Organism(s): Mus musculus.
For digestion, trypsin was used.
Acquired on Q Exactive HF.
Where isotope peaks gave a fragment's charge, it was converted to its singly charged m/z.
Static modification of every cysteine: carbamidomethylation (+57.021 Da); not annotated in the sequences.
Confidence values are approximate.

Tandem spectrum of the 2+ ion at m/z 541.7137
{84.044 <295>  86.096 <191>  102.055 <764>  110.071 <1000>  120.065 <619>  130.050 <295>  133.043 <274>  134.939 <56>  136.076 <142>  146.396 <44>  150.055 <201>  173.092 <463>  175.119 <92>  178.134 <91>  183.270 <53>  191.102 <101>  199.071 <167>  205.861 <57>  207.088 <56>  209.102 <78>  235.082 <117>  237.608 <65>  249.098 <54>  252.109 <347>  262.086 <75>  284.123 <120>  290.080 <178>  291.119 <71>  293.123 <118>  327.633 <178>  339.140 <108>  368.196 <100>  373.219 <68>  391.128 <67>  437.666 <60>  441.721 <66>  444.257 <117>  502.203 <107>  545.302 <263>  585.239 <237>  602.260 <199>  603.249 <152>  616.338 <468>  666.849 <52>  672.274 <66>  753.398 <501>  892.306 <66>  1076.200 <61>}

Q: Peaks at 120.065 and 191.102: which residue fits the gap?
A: For a gap of 71.037, the match is alanine (A), with residue mass 71.037.

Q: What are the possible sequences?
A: HNSYTCEAT
ID confidence: almost certain

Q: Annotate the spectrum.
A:
84.044 → E-H2O immonium
102.055 → y1-H2O
110.071 → H immonium
120.065 → y1
133.043 → C(cam) immonium
136.076 → Y immonium
173.092 → y2-H2O
191.102 → y2
235.082 → b2-NH3
252.109 → b2
262.086 → internal TC
290.080 → internal CE
293.123 → b5-H2O++
339.140 → b3
391.128 → internal TCE
502.203 → b4
585.239 → b5-H2O
603.249 → b5